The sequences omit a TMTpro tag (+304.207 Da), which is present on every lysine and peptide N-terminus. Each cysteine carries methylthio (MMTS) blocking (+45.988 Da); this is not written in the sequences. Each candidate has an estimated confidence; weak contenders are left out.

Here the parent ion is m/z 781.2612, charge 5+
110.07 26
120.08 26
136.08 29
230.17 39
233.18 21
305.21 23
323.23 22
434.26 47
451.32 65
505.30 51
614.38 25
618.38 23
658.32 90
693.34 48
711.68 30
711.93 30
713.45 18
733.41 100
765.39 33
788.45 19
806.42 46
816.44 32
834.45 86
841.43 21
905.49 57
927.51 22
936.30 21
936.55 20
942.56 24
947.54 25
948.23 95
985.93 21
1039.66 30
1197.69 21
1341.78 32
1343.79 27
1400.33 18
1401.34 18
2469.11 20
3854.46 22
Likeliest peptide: EALDTILPPTRPTDKPLRLPLQDVYK (90%)
Modified residues: only the fixed ones
Molecular formula: C160[13C]21H300N38[15N]6O49
Precursor error: -4.3 ppm
Share of listed intensity explained: 47%
Protein match: Elongation factor 1-alpha 2 (EEF1A2, Q05639)
Position in protein: 230-255
Measured neutral mass: 3901.270 Da
Stretches of unproven order: P8-D14, K15-D23
Fragment matches: [(451.32, "y1"), (614.38, "y2"), (713.45, "y3"), (1039.66, "y12^2"), (948.23, "y19^3"), (985.93, "y20^3"), (434.26, "b1"), (505.30, "b2"), (618.38, "b3"), (733.41, "b4"), (834.45, "b5"), (947.54, "b6"), (816.44, "b5-H2O"), (136.08, "imm. Y"), (305.21, "cleaved tag")]

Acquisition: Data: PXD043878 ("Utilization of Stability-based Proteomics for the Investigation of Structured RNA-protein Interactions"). Sample origin: Homo sapiens. Conditions of this sample: strain: LNCaP; material: nuclear lysate. Cleaved with trypsin. Setup: Orbitrap Exploris 480, HCD.